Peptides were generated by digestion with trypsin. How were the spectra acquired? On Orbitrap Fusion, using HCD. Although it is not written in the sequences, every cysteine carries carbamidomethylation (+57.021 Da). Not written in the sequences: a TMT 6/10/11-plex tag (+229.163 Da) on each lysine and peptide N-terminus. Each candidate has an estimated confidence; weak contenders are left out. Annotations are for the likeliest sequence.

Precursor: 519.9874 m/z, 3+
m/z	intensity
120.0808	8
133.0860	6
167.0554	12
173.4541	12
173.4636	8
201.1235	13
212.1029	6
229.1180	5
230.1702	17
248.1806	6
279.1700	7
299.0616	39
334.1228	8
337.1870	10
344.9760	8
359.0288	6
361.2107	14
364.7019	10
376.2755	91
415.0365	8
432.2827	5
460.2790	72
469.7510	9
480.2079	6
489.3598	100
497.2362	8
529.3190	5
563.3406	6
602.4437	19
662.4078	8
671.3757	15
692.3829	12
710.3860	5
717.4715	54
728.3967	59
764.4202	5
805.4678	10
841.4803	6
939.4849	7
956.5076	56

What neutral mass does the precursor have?
It is 1556.940 Da, since (m/z − 1.00728) × 3 gives that value.

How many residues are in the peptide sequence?
Residue count: 10.

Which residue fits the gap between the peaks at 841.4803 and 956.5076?
They sit 115.0273 apart, and that matches aspartate (D) (residue mass 115.0269).

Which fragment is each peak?
376.2755 (y1 +K) | 489.3598 (y2 +L) | 602.4437 (y3 +I) | 717.4715 (y4 +D) | 361.2107 (b1 +M) | 460.2790 (b2 +V) | 671.3757 (b4 +PN) | 728.3967 (b5 +G) | 841.4803 (b6 +L) | 956.5076 (b7 +D) | 710.3860 (b5-H2O) | 939.4849 (b7-NH3) | 432.2827 (a2) | 201.1235 (LD-CO internal) | 212.1029 (PN internal) | 229.1180 (LD internal) | 497.2362 (PNGLD internal) | 230.1702 (intact tag)

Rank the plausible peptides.
* MVPNGLDILK | 0.99

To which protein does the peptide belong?
Glycogen debranching enzyme (AGL, P35573), residues 1167 to 1176.